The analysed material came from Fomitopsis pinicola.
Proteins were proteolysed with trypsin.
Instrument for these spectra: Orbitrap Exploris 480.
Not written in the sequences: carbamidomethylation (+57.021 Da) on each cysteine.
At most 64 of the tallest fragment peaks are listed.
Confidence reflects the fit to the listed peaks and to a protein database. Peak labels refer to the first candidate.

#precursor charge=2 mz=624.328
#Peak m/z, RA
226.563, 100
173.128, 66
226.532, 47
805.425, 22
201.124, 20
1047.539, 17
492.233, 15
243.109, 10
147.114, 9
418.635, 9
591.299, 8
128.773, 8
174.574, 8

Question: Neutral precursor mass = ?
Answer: Applying (m/z − 1.00728) × 2 yields 1246.641 Da.

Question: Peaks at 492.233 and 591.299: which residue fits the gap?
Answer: The residue matching the gap of 99.066 is valine (V), residue mass 99.068.

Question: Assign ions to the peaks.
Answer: y1 147.114; y4 492.233; y5 591.299; y7 805.425; y9 1047.539; b2 201.124; a2 173.128; internal-NQ 243.109

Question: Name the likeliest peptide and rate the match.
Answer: SINQTLVDTEK
Reliability: high, 99%

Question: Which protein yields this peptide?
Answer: P-loop containing nucleoside triphosphate hydrolase protein (DAEQUDRAFT_729431, A0A165NNW1, Daedalea quercina), residues 579 to 589; it is shared, with other genes numbering 2.

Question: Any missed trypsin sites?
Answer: Zero.